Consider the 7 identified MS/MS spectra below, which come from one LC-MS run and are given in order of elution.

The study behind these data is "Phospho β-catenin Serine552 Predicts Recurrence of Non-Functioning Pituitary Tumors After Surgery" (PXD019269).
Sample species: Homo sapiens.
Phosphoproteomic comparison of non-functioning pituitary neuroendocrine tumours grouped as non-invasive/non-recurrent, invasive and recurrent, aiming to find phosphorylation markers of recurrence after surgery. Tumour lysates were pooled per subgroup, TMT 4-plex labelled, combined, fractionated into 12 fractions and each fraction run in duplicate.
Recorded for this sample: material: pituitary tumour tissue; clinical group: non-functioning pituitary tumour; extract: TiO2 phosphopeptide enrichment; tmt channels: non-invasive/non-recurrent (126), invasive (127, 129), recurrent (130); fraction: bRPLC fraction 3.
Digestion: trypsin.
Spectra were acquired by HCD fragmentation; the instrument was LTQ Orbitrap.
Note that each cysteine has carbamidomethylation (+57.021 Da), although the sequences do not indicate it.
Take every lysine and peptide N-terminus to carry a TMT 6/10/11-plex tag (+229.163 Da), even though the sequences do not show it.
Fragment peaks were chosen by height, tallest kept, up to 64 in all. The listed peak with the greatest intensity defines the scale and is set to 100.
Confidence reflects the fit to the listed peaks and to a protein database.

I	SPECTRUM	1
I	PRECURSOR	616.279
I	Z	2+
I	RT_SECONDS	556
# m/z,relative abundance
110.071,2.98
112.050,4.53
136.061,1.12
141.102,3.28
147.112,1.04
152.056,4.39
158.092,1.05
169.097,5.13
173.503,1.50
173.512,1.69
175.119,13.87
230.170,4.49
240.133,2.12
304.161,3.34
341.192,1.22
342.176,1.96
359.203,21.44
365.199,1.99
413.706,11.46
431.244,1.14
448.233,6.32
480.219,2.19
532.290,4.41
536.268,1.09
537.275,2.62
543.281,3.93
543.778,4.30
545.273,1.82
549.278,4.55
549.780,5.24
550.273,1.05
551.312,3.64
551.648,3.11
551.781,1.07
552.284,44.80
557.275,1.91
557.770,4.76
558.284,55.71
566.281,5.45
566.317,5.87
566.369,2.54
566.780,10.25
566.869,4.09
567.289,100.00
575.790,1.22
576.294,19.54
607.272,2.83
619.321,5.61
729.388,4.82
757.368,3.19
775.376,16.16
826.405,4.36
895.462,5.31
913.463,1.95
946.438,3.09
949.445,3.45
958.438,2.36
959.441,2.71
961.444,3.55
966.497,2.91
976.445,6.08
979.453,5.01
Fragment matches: y(1)+ at 175.119, y(3)+ at 359.203, b(3)+ at 431.244, b(4)+ at 532.290, b(5)+ at 619.321, y(1)-NH3+ at 158.092, y(3)-H2O+ at 341.192, y(3)-NH3+ at 342.176, b(7)-H3PO4+ at 775.376, parent-H3PO4++ at 567.289, parent-H2O++ at 607.272, whole tag at 230.170
Potential peptides:
- GGSTSSS[Phospho]PSR | 0.90
- GGSTSS[Phospho]SPSR | 0.05
Positional isomers that this scan does not fully resolve.
Modifications: phosphorylation on S7
Explained intensity: 37%
Cleavages seen: 5 of 9
Protein match: Delta(14)-sterol reductase LBR (LBR, Q14739)
Residues whose order the peaks leave open: G1-S3, S6-S7, P8-S9

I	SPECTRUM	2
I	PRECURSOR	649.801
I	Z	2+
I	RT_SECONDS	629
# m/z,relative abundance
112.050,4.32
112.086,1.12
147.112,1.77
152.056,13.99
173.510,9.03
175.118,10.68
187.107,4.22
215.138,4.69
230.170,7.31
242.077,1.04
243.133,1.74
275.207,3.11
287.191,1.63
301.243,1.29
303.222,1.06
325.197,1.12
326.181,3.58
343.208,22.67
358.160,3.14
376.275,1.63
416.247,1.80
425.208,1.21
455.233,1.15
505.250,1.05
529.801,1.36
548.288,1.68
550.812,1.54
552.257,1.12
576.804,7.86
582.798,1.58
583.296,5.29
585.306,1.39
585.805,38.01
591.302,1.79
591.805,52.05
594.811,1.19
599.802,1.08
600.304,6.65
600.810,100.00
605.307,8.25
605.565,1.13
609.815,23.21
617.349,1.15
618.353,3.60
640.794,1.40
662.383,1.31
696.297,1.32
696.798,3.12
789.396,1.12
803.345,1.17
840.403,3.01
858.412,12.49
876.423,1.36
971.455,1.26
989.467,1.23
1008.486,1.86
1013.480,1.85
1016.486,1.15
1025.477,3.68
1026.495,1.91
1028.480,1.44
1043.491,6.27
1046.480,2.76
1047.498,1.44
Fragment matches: y(1)+ at 175.118, y(3)+ at 343.208, b(1)+ at 287.191, b(4)+ at 548.288, b(5)+ at 605.307, b(7)+ at 789.396, y(3)-H2O+ at 325.197, y(3)-NH3+ at 326.181, b(8)-H3PO4+ at 858.412, b(10)-H3PO4+ at 1026.495, parent-H3PO4++ at 600.810, parent-H2O++ at 640.794, immonium R-NH3 at 112.086, whole tag at 230.170
Potential peptides:
- GSSSGPSS[Phospho]PAR | 0.98
Modifications: phosphorylation on S8
Explained intensity: 42%
Cleavages seen: 6 of 10
Protein match: Microtubule-associated tumor suppressor candidate 2 (MTUS2, Q5JR59)
Residues whose order the peaks leave open: P6-S7, P9-A10

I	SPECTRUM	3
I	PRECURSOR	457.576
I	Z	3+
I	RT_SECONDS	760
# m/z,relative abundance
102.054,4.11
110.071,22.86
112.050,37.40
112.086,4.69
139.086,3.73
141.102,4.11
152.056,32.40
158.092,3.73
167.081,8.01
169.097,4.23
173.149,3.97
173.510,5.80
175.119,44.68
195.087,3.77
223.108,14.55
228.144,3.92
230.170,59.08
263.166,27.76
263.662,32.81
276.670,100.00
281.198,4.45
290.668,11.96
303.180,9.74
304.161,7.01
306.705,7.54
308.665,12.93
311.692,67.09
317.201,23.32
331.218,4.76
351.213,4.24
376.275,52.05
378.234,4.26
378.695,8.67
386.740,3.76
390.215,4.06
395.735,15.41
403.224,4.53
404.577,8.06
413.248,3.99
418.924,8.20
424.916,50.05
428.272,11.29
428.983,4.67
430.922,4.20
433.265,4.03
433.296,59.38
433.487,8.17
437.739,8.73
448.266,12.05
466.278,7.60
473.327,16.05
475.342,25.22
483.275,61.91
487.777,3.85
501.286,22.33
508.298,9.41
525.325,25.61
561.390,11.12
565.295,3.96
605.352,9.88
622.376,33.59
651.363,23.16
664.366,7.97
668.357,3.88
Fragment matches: y(1)+ at 175.119, y(2)+ at 331.218, y(3)+ at 428.272, y(4)+ at 525.325, y(4)++ at 263.166, y(5)+ at 622.376, y(5)++ at 311.692, y(7)++ at 395.735, b(1)+ at 317.201, y(1)-NH3+ at 158.092, y(4)-NH3+ at 508.298, y(5)-NH3+ at 605.352, y(5)-NH3++ at 303.180, b(3)-H3PO4+ at 483.275, b(5)-H3PO4+ at 651.363, parent-H3PO4+++ at 424.916, internal PPR at 351.213, internal PPPR at 448.266, immonium R-NH3 at 112.086, whole tag at 230.170
Potential peptides:
- SPS[Phospho]PAPPPRR | 0.95
- S[Phospho]PSPAPPPRR | 0.05
Positional isomers that this scan does not fully resolve.
Modifications: phosphorylation on S3
Explained intensity: 45%
Cleavages seen: 7 of 9
Protein match: Serine/arginine repetitive matrix protein 1 (SRRM1, Q8IYB3)
Residues whose order the peaks leave open: P2-S3, P4-A5

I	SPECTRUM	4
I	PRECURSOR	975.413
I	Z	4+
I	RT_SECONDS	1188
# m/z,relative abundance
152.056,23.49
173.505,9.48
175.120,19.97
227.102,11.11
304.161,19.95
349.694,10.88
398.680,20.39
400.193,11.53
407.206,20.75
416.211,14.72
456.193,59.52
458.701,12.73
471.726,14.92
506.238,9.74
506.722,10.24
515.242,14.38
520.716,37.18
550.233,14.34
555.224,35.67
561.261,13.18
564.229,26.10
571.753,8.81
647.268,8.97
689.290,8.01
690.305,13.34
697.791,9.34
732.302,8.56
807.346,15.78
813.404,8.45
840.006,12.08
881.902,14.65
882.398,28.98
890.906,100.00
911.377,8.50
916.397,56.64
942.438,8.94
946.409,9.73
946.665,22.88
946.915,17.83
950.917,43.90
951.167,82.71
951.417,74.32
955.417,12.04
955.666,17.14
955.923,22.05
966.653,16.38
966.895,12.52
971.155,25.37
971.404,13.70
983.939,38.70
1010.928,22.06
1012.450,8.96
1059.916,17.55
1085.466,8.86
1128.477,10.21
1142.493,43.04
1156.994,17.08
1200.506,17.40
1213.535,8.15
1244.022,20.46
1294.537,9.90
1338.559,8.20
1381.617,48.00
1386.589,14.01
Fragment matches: y(1)+ at 175.120, y(2)+ at 304.161, y(4)+ at 561.261, y(5)+ at 690.305, y(7)+ at 916.397, y(7)++ at 458.701, y(9)+ at 1142.493, y(9)++ at 571.753, y(10)+ at 1213.535, y(12)+ at 1381.617, y(15)++ at 890.906, y(17)++ at 983.939, y(20)++ at 1128.477, y(21)++ at 1156.994, y(22)++ at 1200.506, y(23)++ at 1244.022, y(24)++ at 1294.537, y(26)++ at 1386.589, b(4)++ at 398.680, b(5)+ at 911.377, b(5)++ at 456.193, b(6)++ at 520.716, b(7)++ at 564.229, b(16)++ at 966.895, b(18)++ at 1059.916, b(21)+++ at 840.006, y(15)-H2O++ at 881.902, y(15)-NH3++ at 882.398, b(4)-H3PO4++ at 349.694, b(5)-H3PO4+ at 813.404, b(5)-H3PO4++ at 407.206, b(6)-H3PO4+ at 942.438, b(6)-H3PO4++ at 471.726, b(7)-H3PO4++ at 515.242, b(7)-H2O++ at 555.224, b(9)-H2O++ at 647.268, b(10)-H2O++ at 697.791, b(18)-H3PO4++ at 1010.928, parent-H3PO4++++ at 950.917, parent-NH3++++ at 971.155, internal PE at 227.102, internal DQR at 400.193, parent-H3PO4++++ M+1 at 951.167, parent-H3PO4++++ M+2 at 951.417, parent-NH3++++ M+1 at 971.404
Potential peptides:
- QRS[Phospho]DDESPSTSSGSSDADQRDPAAPEPEEQEER | 0.98
Modifications: phosphorylation on S3
Explained intensity: 81%
Cleavages seen: 19 of 32
Protein match: Ubiquitin-conjugating enzyme E2 E3 (UBE2E3, Q969T4)
Residues whose order the peaks leave open: Q1-D4, P8-S9, S14-D16, A17-D18, Q19-D21, P22-A23, P25-E26, P27-E28, Q30-E31

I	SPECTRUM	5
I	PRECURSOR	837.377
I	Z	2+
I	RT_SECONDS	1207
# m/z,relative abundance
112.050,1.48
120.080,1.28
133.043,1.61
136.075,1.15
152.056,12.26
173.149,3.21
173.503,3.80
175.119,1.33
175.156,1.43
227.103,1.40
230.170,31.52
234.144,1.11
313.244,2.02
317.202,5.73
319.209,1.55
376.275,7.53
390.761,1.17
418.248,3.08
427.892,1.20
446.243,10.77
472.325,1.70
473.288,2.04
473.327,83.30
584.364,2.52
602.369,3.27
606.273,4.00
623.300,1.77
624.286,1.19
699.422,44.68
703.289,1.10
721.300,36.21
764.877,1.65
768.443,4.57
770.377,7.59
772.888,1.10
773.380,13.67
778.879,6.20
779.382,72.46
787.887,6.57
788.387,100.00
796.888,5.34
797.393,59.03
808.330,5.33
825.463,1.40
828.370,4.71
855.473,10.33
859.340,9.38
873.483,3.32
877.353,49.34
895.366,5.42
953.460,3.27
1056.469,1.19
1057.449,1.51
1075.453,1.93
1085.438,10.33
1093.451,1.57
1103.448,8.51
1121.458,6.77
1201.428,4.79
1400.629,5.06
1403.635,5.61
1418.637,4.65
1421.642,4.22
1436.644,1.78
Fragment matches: y(1)+ at 376.275, y(2)+ at 473.327, y(3)+ at 602.369, y(4)+ at 699.422, y(6)+ at 953.460, b(1)+ at 317.202, b(2)+ at 446.243, b(3)+ at 606.273, b(4)+ at 721.300, b(5)+ at 808.330, b(8)+ at 1201.428, y(3)-H2O+ at 584.364, y(5)-H3PO4+ at 768.443, y(6)-H3PO4+ at 855.473, b(4)-H2O+ at 703.289, b(6)-H3PO4+ at 877.353, b(8)-H3PO4+ at 1103.448, a(2)+ at 418.248, parent-H3PO4++ at 788.387, parent-H2O++ at 828.370, internal PE at 227.103, immonium C(cam) at 133.043, whole tag at 230.170
Potential peptides:
- SECDSS[Phospho]PEPK | 0.99
Modifications: phosphorylation on S6
Explained intensity: 61%
Cleavages seen: 9 of 9
Protein match: Serine/arginine repetitive matrix protein 2 (SRRM2, Q9UQ35)
Residues whose order the peaks leave open: none

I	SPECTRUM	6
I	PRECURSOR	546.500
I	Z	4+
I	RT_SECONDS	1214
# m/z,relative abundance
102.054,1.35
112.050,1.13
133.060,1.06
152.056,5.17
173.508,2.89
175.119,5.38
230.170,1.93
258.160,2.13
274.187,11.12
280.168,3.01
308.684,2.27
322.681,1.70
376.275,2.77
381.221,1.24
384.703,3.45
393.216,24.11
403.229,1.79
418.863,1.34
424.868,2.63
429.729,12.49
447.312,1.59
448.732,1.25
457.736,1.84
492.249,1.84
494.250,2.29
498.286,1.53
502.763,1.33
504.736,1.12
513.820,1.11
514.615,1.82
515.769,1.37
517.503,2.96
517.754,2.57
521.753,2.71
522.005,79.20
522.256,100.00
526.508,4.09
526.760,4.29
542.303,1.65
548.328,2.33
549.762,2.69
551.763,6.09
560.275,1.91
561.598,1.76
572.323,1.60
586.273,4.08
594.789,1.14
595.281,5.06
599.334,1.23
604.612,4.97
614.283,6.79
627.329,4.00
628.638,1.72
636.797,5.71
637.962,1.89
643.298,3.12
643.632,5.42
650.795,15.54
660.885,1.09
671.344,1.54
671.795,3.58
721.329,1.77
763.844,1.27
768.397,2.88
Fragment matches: y(1)+ at 175.119, y(2)+ at 274.187, y(3)+ at 403.229, y(4)++ at 280.168, y(6)++ at 393.216, y(7)++ at 457.736, b(2)++ at 258.160, b(3)++ at 322.681, b(5)++ at 429.729, b(6)++ at 494.250, b(7)++ at 551.763, y(4)-NH3+ at 542.303, y(5)-NH3+ at 671.344, y(6)-NH3+ at 768.397, y(6)-NH3++ at 384.703, y(7)-H2O++ at 448.732, y(8)-H3PO4++ at 492.249, y(9)-H3PO4++ at 549.762, y(10)-H3PO4++ at 614.283, y(11)-H3PO4++ at 671.795, y(12)-H3PO4++ at 721.329, b(2)-NH3+ at 498.286, b(3)-NH3+ at 627.329, b(8)-H3PO4++ at 586.273, b(9)-H3PO4++ at 650.795, b(11)-H3PO4++ at 763.844, parent-H3PO4++++ at 522.005, immonium E at 102.054, whole tag at 230.170, parent-H3PO4++++ M+1 at 522.256
Potential peptides:
- EREVDEDS[Phospho]EPEREVR | 0.99
Modifications: phosphorylation on S8
Explained intensity: 79%
Cleavages seen: 11 of 14
Protein match: Ubiquitin carboxyl-terminal hydrolase 39 (USP39, Q53GS9)
Residues whose order the peaks leave open: E1-R2, V4-D5, P10-E11

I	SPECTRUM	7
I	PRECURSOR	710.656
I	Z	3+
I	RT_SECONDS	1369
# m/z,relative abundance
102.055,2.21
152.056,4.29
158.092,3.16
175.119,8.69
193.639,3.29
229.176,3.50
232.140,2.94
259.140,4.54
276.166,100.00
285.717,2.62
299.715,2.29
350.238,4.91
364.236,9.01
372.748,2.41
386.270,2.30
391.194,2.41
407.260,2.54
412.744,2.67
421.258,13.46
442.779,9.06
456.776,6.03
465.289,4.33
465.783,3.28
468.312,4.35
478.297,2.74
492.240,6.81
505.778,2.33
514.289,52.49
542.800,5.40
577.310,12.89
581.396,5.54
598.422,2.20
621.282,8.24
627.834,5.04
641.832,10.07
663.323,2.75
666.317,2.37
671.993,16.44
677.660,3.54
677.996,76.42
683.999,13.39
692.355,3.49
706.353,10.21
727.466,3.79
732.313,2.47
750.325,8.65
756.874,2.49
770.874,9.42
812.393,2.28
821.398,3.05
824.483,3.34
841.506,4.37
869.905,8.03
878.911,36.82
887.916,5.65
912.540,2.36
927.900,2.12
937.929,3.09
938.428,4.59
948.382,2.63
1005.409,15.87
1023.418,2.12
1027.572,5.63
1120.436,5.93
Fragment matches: y(1)+ at 175.119, y(2)+ at 276.166, y(3)+ at 391.194, y(4)+ at 492.240, y(5)+ at 621.282, y(6)+ at 750.325, b(1)+ at 386.270, b(1)++ at 193.639, b(3)+ at 598.422, b(3)++ at 299.715, b(4)+ at 727.466, b(4)++ at 364.236, b(5)+ at 841.506, b(5)++ at 421.258, b(6)+ at 912.540, b(6)++ at 456.776, b(7)+ at 1027.572, b(7)++ at 514.289, b(8)++ at 542.800, b(14)++ at 927.900, y(1)-NH3+ at 158.092, y(2)-NH3+ at 259.140, y(6)-H2O+ at 732.313, y(8)-H3PO4+ at 948.382, y(9)-H3PO4+ at 1005.409, y(10)-H3PO4+ at 1120.436, b(2)-NH3+ at 468.312, b(3)-NH3+ at 581.396, b(5)-NH3+ at 824.483, b(5)-NH3++ at 412.744, b(7)-NH3++ at 505.778, b(9)-H3PO4++ at 577.310, b(10)-H3PO4++ at 641.832, b(11)-H3PO4++ at 706.353, b(12)-H3PO4++ at 770.874, b(13)-H3PO4++ at 821.398, b(14)-H3PO4++ at 878.911, parent-H3PO4+++ at 677.996, immonium E at 102.055
Potential peptides:
- RVIENADGS[Phospho]EEETDTR | 0.99
Modifications: phosphorylation on S9
Explained intensity: 80%
Cleavages seen: 13 of 15
Protein match: Myosin-11 (MYH11, P35749)
Residues whose order the peaks leave open: V2-I3, S9-E10